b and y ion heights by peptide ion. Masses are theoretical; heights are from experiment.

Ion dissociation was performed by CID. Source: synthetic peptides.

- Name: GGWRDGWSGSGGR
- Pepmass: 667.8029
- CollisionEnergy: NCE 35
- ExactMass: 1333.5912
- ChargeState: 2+
MZ | height | Ion
763.348 | 100 | y8
572.258 | 69 | b5
878.375 | 44 | y9
520.247 | 28 | y6
815.358 | 15 | b7
1160.487 | 14 | b12
433.215 | 13 | y5
457.231 | 13 | b4
610.781 | 11 | y11^2
639.292 | 10 | y12^2
706.327 | 10 | y7
629.279 | 9 | b6
1046.444 | 9 | b10
902.390 | 8 | b8
959.412 | 8 | b9
376.194 | 5 | y4
517.742 | 5 | y10^2
1103.465 | 5 | b11
289.162 | 4 | y3
301.130 | 4 | b3
523.726 | 3 | b10^2
315.143 | 2 | b6^2
408.183 | 2 | b7^2
439.691 | 2 | y9^2
451.699 | 2 | b8^2
480.210 | 2 | b9^2
552.236 | 2 | b11^2
580.747 | 2 | b12^2
232.140 | 1 | y2
353.667 | 1 | y7^2
382.178 | 1 | y8^2

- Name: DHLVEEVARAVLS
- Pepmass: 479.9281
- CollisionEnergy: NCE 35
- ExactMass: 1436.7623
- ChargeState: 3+
MZ | height | Ion
666.867 | 100 | b12^2
610.325 | 72 | b11^2
560.791 | 36 | b10^2
219.134 | 15 | y2
411.703 | 10 | b7^2
253.093 | 8 | b2
465.246 | 8 | b4
616.378 | 8 | y6
723.331 | 7 | b6
366.177 | 6 | b3
525.272 | 6 | b9^2
422.748 | 5 | y8^2
447.222 | 5 | b8^2
358.227 | 3 | y7^2
362.169 | 3 | b6^2
389.239 | 2 | y4
545.341 | 2 | y5
593.346 | 2 | y11^2
594.288 | 2 | b5
715.446 | 2 | y7
183.592 | 1 | b3^2

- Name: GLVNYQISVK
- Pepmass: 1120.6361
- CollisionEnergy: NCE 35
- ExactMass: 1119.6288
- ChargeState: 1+
MZ | height | Ion
788.430 | 100 | b7
851.462 | 88 | y7
446.297 | 71 | y4
974.531 | 71 | b9
875.462 | 64 | b8
737.419 | 59 | y6
547.287 | 46 | b5
574.356 | 46 | y5
950.531 | 39 | y8
675.346 | 27 | b6
384.224 | 18 | b4
333.213 | 7 | y3
1063.615 | 7 | y9

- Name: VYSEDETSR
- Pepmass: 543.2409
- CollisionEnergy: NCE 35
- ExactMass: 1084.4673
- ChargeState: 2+
MZ | height | Ion
823.343 | 100 | y7
263.139 | 25 | b2
824.331 | 18 | b7
493.707 | 9 | y8^2
607.268 | 7 | y5
736.311 | 6 | y6
350.171 | 5 | b3
492.241 | 5 | y4
986.406 | 4 | y8
363.199 | 3 | y3
911.363 | 3 | b8
175.119 | 2 | y1
262.151 | 2 | y2
479.214 | 2 | b4
594.241 | 2 | b5
368.659 | 1 | y6^2

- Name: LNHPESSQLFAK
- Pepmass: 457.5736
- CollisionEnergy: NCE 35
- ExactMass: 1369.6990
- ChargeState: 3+
MZ | height | Ion
503.764 | 100 | y9^2
629.315 | 83 | y11^2
365.193 | 80 | b3
478.302 | 80 | y4
447.209 | 38 | b8^2
606.361 | 37 | y5
383.180 | 20 | b7^2
572.293 | 20 | y10^2
296.148 | 18 | b5^2
347.200 | 17 | y6^2
339.664 | 14 | b6^2
591.289 | 14 | b5
780.425 | 14 | y7
693.393 | 12 | y6
390.716 | 11 | y7^2
678.321 | 11 | b6
893.411 | 9 | b8
218.150 | 8 | y2
303.684 | 8 | y5^2
612.804 | 8 | b11^2
577.285 | 6 | b10^2
765.353 | 6 | b7
147.113 | 5 | y1
228.134 | 5 | b2
239.655 | 5 | y4^2
1006.495 | 5 | b9

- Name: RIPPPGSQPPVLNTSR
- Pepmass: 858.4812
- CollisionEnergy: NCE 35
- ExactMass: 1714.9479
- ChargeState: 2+
MZ | height | Ion
1446.770 | 100 | y14
675.362 | 61 | y13^2
833.463 | 58 | b8
883.500 | 45 | y8
723.889 | 42 | y14^2
727.909 | 42 | b14^2
1252.664 | 21 | y12
1559.854 | 20 | y15
1126.637 | 18 | b11
618.372 | 17 | b6
270.192 | 15 | b2
1239.721 | 14 | b12
1349.717 | 14 | y13
1098.590 | 13 | y10
514.288 | 10 | b10^2
626.836 | 10 | y12^2
1541.844 | 10 | b15
705.404 | 7 | b7
780.431 | 7 | y15^2
786.447 | 7 | y7
477.242 | 6 | y4
590.326 | 6 | y5
771.425 | 6 | b15^2
1011.558 | 6 | y9
1353.764 | 6 | b13
465.761 | 4 | b9^2
549.799 | 4 | y10^2
563.822 | 4 | b11^2
620.364 | 4 | b12^2
677.385 | 4 | b13^2
689.394 | 4 | y6
930.516 | 4 | b9
1155.612 | 4 | y11
1454.811 | 4 | b14
363.199 | 3 | y3
367.245 | 3 | b3
442.253 | 3 | y8^2
561.351 | 3 | b5
578.309 | 3 | y11^2
262.151 | 1 | y2
417.235 | 1 | b8^2
464.298 | 1 | b4
506.283 | 1 | y9^2
1027.568 | 1 | b10

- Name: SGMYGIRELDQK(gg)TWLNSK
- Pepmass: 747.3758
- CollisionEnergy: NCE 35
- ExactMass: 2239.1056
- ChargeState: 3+
MZ | height | Ion
901.481 | 100 | y14^2
1007.498 | 90 | b9
983.013 | 89 | y15^2
816.429 | 62 | y12^2
1122.525 | 61 | b10
647.351 | 53 | y5
461.272 | 38 | y4
559.801 | 32 | y8^2
872.971 | 26 | y13^2
990.537 | 26 | y7
348.188 | 25 | y3
1250.583 | 24 | b11
894.414 | 23 | b8
617.315 | 22 | y9^2
738.378 | 21 | y11^2
1048.533 | 19 | y16^2
797.388 | 18 | b13^2
609.270 | 17 | b6
890.428 | 16 | b14^2
946.970 | 15 | b15^2
1047.507 | 14 | b17^2
496.186 | 13 | b5
673.857 | 13 | y10^2
1118.595 | 13 | y8
276.101 | 11 | b3
495.772 | 11 | y7^2
765.371 | 11 | b7
1233.622 | 10 | y9
439.165 | 9 | b4
625.795 | 9 | b11^2
1003.991 | 8 | b16^2
234.145 | 7 | y2
561.766 | 7 | b10^2
1077.044 | 7 | y17^2
231.140 | 5 | y4^2
447.711 | 3 | b8^2
504.253 | 3 | b9^2
374.703 | 2 | y6^2
383.189 | 2 | b7^2
1346.706 | 2 | y10

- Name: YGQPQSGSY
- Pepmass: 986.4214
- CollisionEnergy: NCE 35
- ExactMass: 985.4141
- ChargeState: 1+
MZ | height | Ion
638.278 | 100 | y6
805.348 | 19 | b8
661.294 | 9 | b6
718.315 | 8 | b7
574.262 | 7 | b5
766.337 | 6 | y7
349.151 | 1 | b3
413.167 | 1 | y4
446.203 | 1 | b4
541.225 | 1 | y5
823.358 | 1 | y8

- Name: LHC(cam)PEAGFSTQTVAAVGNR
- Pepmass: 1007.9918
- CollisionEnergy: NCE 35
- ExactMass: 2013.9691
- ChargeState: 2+
MZ | height | Ion
1604.803 | 100 | y16
882.920 | 57 | y17^2
1307.670 | 38 | y13
411.181 | 35 | b3
1764.833 | 29 | y17
587.326 | 22 | y6
1103.580 | 20 | y11
1669.800 | 18 | b16
1428.658 | 15 | b13
787.442 | 13 | y8
912.403 | 13 | b8
999.435 | 13 | b9
1378.707 | 13 | y14
915.501 | 12 | y9
1250.649 | 12 | y12
951.450 | 11 | y18^2
346.183 | 10 | y3
516.289 | 10 | y5
708.313 | 10 | b6
1016.548 | 10 | y10
1499.695 | 9 | b14
686.394 | 8 | y7
1570.732 | 8 | b15
802.905 | 6 | y16^2
445.252 | 5 | y4
1228.542 | 5 | b11
1329.589 | 5 | b12
765.335 | 4 | b7
1507.750 | 4 | y15
1840.865 | 4 | b18
458.254 | 3 | y9^2
785.870 | 3 | b15^2
1100.483 | 3 | b10
614.774 | 2 | b11^2
637.276 | 2 | b5
714.832 | 2 | b13^2
835.404 | 2 | b16^2
1726.822 | 2 | b17
500.221 | 1 | b9^2
625.828 | 1 | y12^2
654.339 | 1 | y13^2
754.379 | 1 | y15^2